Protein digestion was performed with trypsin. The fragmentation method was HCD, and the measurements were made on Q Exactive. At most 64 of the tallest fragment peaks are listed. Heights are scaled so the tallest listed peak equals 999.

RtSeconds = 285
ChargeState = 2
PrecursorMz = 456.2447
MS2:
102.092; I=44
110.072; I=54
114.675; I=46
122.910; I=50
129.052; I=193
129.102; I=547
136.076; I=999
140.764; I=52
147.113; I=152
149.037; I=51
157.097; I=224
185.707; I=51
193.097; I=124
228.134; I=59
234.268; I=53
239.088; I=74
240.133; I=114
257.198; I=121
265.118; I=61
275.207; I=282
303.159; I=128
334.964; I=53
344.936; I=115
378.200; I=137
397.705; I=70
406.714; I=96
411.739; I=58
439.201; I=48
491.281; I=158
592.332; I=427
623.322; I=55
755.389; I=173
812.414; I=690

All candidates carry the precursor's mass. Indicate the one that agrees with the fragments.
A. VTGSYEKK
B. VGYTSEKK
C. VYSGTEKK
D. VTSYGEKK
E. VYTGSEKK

It's B: VGYTSEKK. For the b and y ions, the match counts are 4 for A, 9 for B, 4 for C, 4 for D and 5 for E.

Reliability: 0.99
Ion assignments: 129.102 [a2]; 136.076 [Y immonium]; 147.113 [y1]; 157.097 [b2]; 257.198 [y2-H2O]; 265.118 [int YT]; 275.207 [y2]; 378.200 [y6 2+]; 397.705 [y7-H2O 2+]; 406.714 [y7 2+]; 491.281 [y4]; 592.332 [y5]; 755.389 [y6]; 812.414 [y7]